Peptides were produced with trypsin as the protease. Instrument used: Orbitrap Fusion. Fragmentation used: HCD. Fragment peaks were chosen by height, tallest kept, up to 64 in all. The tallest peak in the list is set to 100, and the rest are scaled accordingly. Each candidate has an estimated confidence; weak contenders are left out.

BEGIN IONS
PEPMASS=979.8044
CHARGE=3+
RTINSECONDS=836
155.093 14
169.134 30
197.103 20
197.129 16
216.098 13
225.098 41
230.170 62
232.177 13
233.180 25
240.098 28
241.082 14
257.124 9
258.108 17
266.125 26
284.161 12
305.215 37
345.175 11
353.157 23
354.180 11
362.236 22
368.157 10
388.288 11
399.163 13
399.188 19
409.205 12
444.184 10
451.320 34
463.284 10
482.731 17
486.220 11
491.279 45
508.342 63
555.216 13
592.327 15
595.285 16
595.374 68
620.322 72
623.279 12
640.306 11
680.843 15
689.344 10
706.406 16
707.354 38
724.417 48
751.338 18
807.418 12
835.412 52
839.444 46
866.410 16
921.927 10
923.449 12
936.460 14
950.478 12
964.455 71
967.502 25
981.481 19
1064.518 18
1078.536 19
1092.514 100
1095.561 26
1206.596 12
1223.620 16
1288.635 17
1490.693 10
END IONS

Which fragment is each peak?
  451.320 y1 +K[TMTpro]
  508.342 y2 +G
  595.374 y3 +S
  724.417 y4 +E
  839.444 y5 +D
  967.502 y6 +Q
  1095.561 y7 +Q
  1223.620 y8 +Q
  680.843 y9(2+) +H
  923.449 y14(2+)
  362.236 b1 +[TMTpro]-G
  491.279 b2 +E
  620.322 b3 +E
  707.354 b4 +S
  835.412 b5 +Q
  964.455 b6 +E
  1092.514 b7 +Q
  1288.635 b9 +PV
  1490.693 b11 +SD
  921.927 b14(2+) +SHQ
  706.406 y4-H2O
  950.478 y6-NH3
  1078.536 y7-NH3
  1206.596 y8-NH3
  866.410 y13-NH3(2+)
  689.344 b4-H2O
  463.284 a2
  592.327 a3
  807.418 a5
  936.460 a6
  1064.518 a7
  169.134 int PV-CO
  197.103 int SH-CO
  197.129 int PV
  216.098 int SQ
  225.098 int SH
  240.098 int QE-H2O
  257.124 int QQ
  258.108 int QE
  266.125 int HQ
  284.161 int PVS
  353.157 int SHQ
  399.188 int PVSD
  486.220 int PVSDS
  623.279 int PVSDSH
  305.215 tag ion

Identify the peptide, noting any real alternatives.
[TMTpro]-GEESQEQPVSDSHQQQDESGK[TMTpro]
Confidence in the match: 99%

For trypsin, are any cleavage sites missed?
No.

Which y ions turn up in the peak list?
y1, y2, y3, y4, y5, y6, y7, y8, y9 and y14.

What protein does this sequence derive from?
SPARC-like protein 1 (Sparcl1, P24054), residues 148 to 168.